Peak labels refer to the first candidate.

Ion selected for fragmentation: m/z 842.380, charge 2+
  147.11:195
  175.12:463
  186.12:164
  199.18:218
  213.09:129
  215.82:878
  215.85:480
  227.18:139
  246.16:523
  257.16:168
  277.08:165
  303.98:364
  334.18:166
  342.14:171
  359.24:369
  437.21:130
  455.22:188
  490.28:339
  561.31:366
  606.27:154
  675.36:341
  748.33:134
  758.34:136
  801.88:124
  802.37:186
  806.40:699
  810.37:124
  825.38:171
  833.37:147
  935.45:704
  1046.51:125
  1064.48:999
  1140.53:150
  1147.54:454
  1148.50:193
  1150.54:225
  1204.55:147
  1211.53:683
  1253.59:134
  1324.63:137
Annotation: [(175.12, "y1+ +R"), (246.16, "y2+ +A"), (359.24, "y3+ +L"), (490.28, "y4+ +M"), (561.31, "y5+ +A"), (675.36, "y6+ +N"), (806.40, "y7+ +M"), (935.45, "y8+ +E"), (1064.48, "y9+ +E"), (1211.53, "y10+ +M[Oxidation]"), (606.27, "y10++"), (1324.63, "y11+ +L"), (748.33, "y14++ +GGG"), (342.14, "b5-H2O+"), (455.22, "b6-H2O+"), (833.37, "precursor-H2O++"), (277.08, "int M[Oxidation]E")]
Candidate: STGGGLM[Oxidation]EEMNAMLAR (99%)
Elemental formula: C66H114N20O25S3
Calculated monoisotopic mass: 1682.7426 Da
Explained intensity: 56%
Protein match: Vasodilator-stimulated phosphoprotein (VASP, Q2TA49)
Position in protein: 261-276
Taxon: Bos taurus

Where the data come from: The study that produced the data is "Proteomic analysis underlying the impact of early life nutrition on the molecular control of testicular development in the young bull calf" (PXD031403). This one is from Bos taurus. Sample conditions: material: testes parenchyma. Proteins were cut into peptides with trypsin. Acquisition details: instrument Q Exactive, fragmentation HCD.